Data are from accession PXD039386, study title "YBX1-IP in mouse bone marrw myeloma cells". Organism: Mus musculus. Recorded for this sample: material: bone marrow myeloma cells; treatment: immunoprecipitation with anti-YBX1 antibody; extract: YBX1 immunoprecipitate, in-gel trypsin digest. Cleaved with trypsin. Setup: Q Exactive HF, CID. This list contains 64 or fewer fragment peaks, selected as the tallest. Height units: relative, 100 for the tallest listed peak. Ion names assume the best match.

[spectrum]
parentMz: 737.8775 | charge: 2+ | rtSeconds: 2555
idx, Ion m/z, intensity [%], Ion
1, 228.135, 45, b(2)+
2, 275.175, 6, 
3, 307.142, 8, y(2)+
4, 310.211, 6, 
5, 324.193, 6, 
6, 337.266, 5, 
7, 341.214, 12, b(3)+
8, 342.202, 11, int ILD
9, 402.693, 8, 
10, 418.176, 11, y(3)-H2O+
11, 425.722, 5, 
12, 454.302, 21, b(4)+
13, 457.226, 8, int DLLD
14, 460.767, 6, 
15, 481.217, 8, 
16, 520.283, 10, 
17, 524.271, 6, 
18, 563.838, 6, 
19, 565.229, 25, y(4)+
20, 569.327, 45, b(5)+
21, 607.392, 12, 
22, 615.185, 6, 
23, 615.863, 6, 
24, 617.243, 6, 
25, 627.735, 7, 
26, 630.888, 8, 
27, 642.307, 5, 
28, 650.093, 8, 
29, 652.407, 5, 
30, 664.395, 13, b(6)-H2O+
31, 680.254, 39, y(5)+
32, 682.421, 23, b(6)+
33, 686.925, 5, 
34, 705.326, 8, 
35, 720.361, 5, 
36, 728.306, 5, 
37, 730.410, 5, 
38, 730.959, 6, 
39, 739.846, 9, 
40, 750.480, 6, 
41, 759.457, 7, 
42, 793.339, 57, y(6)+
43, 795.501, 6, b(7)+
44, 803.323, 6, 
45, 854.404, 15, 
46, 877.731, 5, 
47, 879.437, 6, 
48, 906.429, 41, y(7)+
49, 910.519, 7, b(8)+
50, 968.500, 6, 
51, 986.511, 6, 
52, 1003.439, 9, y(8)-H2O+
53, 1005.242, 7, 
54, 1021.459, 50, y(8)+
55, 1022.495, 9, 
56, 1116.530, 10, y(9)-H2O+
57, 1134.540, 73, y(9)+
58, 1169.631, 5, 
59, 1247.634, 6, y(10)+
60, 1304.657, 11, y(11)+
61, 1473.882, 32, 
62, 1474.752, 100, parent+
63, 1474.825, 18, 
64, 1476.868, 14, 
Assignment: [Carbamidomethyl]-LGILDLLDEEC[Carbamidomethyl]K (fairly high, 85%)
Theoretical neutral mass: 1473.7385 Da
Precursor error: +1.3 ppm
Intensity explained: 66%
Backbone bonds with an ion: 9 of 11
Order not fixed by the main ion series: C11-K12